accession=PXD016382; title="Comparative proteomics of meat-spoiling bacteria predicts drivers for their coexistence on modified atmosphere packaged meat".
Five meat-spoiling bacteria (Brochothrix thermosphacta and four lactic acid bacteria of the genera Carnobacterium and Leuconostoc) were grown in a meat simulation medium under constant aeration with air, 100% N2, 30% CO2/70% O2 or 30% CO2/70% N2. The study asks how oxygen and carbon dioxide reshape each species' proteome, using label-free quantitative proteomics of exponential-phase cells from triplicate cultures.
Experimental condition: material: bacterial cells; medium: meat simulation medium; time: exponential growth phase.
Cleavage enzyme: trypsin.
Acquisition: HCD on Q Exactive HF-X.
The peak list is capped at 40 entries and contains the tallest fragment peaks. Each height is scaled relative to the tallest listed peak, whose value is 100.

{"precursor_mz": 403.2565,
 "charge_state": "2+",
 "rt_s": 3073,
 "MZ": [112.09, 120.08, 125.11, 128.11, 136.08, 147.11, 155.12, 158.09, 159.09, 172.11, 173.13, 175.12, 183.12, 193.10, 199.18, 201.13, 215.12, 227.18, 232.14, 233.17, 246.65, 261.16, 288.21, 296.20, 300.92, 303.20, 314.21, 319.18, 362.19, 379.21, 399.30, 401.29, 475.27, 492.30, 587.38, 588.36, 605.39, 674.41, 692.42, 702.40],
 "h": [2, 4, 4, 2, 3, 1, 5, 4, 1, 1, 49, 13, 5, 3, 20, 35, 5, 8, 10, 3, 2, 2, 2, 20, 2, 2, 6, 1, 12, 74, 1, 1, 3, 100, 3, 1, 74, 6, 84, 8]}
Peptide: LSIIFGR (firm, 99%)
Modified residues: none | Molecular formula: C38H64N10O9 | Theoretical neutral mass: 804.4858 Da | Cleavages seen: 6 of 6 | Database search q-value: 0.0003 | From protein: DEAD-box ATP-dependent RNA helicase CshA (cshA, A0A2X0QDV6) | Location: 242-248 | Order not fixed by the main ion series: none
Peak identities: 175.12 -> y1, 232.14 -> y2, 379.21 -> y3, 492.30 -> y4, 246.65 -> y4++, 605.39 -> y5, 303.20 -> y5++, 692.42 -> y6, 201.13 -> b2, 314.21 -> b3, 158.09 -> y1-NH3, 215.12 -> y2-NH3, 362.19 -> y3-NH3, 475.27 -> y4-NH3, 588.36 -> y5-NH3, 674.41 -> y6-H2O, 183.12 -> b2-H2O, 296.20 -> b3-H2O, 173.13 -> a2, 199.18 -> internal II-CO, 227.18 -> internal II, 233.17 -> internal IF-CO, 261.16 -> internal IF, 112.09 -> immonium R-NH3, 120.08 -> immonium F